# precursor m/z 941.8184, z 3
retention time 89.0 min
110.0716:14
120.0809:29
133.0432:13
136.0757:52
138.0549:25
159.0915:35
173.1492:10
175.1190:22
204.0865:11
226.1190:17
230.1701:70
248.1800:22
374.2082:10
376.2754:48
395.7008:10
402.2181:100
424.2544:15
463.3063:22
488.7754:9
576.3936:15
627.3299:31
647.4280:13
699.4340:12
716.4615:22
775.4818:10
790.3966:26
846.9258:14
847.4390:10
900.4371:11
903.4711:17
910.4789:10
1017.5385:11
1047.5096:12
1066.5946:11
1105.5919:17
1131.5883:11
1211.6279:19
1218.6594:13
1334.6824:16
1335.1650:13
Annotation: imm Y 136.0757 | imm W 159.0915 | y1 175.1190 | int. PQ 226.1190 | cleaved tag 230.1701 | b2 402.2181 | y5^2+ 424.2544 | y6^2+ 488.7754 | b4 627.3299 | y4-17 699.4340 | y4 716.4615 | b5 790.3966 | y12^2+ 846.9258 | b6 903.4711 | y15^2+ 1017.5385 | y7 1105.5919 | b8 1131.5883 | y18^2+ 1211.6279 | y8 1218.6594
Proposed peptides:
  [TMT6plex]-GDPQYLLDSNSWIEEMPSK[TMT6plex]R 0.99
PTMs: a TMT 6/10/11-plex tag on the N-terminus and a TMT 6/10/11-plex tag on K19
Molecular formula: C119[13C]8H197N29[15N]2O39S
Cleavages seen: 11 of 19
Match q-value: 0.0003
Residues whose order the peaks leave open: G1-D2, P3-Q4, L7-D8, S9-W12, P17-K19

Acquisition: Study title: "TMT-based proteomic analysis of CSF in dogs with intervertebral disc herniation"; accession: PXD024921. Organism of origin: Canis lupus familiaris. Recorded for this sample: material: cerebrospinal fluid; multiplexed groups: intervertebral disc herniation and healthy control, with pooled internal standard. For digestion, trypsin was used. Spectrometer: Q Exactive Plus.